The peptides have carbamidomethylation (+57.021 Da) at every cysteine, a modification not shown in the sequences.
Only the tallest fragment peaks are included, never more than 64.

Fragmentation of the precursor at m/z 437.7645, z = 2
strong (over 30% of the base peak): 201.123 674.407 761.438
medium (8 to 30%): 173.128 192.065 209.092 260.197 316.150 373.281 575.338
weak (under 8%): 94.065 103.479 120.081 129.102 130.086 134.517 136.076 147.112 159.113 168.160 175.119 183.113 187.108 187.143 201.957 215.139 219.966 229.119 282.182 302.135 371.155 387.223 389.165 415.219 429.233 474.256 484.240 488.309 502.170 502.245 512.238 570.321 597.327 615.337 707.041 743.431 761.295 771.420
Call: ISVSDLLK, 99%
Precursor error: -3.1 ppm
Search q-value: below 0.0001
Observed mass: 873.514 Da
Residues the ladder does not order: none
Assignments: 129.102 = y1-H2O, 130.086 = y1-NH3, 147.112 = y1, 159.113 = internal SV-CO, 173.128 = a2, 183.113 = b2-H2O, 187.108 = internal SV, 201.123 = b2, 229.119 = internal DL, 260.197 = y2, 282.182 = b3-H2O, 302.135 = internal VSD, 316.150 = internal SDL, 373.281 = y3, 387.223 = b4, 389.165 = internal SVSD, 415.219 = internal VSDL, 429.233 = internal SDLL, 474.256 = a5, 484.240 = b5-H2O, 488.309 = y4, 502.245 = b5, 575.338 = y5, 597.327 = b6-H2O, 615.337 = b6, 674.407 = y6, 743.431 = y7-H2O, 761.438 = y7

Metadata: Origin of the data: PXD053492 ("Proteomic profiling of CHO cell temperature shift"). Sample source (organism): Cricetulus griseus. Sample details: strain: CHO-K1 (monoclonal antibody producing); material: cells; medium: SFM-II; treatment: 37 °C (no shift). Proteins were subjected to digestion with trypsin. Recorded with HCD fragmentation (instrument: Orbitrap Eclipse).